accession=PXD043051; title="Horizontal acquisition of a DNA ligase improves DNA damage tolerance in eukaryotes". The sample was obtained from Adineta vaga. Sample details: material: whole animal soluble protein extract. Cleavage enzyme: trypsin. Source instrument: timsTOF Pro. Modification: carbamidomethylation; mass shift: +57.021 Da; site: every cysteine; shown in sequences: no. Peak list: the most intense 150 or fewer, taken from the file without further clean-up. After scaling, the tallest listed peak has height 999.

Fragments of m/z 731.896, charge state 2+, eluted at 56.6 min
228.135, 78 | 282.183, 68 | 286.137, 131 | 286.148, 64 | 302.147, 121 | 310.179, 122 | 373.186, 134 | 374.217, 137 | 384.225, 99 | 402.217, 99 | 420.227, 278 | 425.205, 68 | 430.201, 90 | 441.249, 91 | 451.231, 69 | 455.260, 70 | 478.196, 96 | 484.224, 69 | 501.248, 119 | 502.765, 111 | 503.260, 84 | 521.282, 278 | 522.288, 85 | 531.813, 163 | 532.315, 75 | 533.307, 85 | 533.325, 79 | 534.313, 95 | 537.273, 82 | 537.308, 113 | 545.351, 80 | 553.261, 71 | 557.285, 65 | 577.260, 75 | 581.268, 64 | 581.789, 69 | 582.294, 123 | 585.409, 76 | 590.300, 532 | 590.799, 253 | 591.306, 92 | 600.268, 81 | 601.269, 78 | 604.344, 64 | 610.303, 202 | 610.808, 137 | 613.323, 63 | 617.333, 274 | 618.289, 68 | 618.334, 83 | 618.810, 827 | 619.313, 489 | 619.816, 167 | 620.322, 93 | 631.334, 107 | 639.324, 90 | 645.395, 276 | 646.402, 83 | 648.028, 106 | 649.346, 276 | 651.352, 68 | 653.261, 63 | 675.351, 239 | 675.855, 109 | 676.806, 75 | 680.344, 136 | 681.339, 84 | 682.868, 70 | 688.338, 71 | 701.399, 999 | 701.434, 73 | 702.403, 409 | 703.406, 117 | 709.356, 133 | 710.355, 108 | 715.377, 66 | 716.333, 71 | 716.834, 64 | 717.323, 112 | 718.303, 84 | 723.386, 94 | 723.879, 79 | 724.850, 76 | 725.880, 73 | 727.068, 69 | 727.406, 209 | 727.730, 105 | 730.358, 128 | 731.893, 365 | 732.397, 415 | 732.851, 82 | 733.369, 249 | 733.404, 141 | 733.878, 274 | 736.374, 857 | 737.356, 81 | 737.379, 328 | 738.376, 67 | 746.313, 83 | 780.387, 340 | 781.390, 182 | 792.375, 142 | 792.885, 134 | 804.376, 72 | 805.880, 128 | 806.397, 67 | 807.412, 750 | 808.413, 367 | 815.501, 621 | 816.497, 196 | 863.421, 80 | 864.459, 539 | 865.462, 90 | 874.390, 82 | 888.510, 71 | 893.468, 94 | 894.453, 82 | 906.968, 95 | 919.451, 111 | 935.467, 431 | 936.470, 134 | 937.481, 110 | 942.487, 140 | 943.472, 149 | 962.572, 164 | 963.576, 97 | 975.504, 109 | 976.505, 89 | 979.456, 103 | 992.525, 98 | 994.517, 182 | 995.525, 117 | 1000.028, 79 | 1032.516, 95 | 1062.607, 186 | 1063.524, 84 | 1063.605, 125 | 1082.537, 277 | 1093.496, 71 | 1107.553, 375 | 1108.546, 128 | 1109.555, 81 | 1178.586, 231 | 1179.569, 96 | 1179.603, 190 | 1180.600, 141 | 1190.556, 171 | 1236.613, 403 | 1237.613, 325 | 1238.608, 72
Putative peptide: IIGPFQASQFAQR (0.99)
Mods: none
Formula: C67H103N19O18
Explained intensity: 38%
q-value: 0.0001
Order not fixed by the main ion series: A11-R13
Fragment matches:
- y6, 736.374
- y11²⁺, 618.810
- y7, 807.412
- y10²⁺, 590.300
- y11²⁺ isotope, 619.313
- y8, 935.467
- prec²⁺ isotope, 732.397
- y11, 1236.613
- y7 isotope, 808.413
- prec²⁺, 731.893
- y6 isotope, 737.379
- y11 isotope, 1237.613
- y4, 521.282
- y9, 1082.537
- y5, 649.346
- y10²⁺ isotope, 590.799
- y12²⁺, 675.351
- b7, 727.406
- y11-NH3²⁺, 610.303
- y11²⁺ 2nd isotope, 619.816
- y3, 374.217
- y11-NH3²⁺ isotope, 610.808
- internal PFQ, 373.186
- y8 isotope, 936.470
- y8 2nd isotope, 937.481
- y12²⁺ isotope, 675.855
- prec-NH3²⁺, 723.386
- y11²⁺ 3rd isotope, 620.322
- y4 isotope, 522.288
- y11 2nd isotope, 1238.608
- y10-NH3²⁺, 581.789
- y6 2nd isotope, 738.376
- y2-NH3, 286.148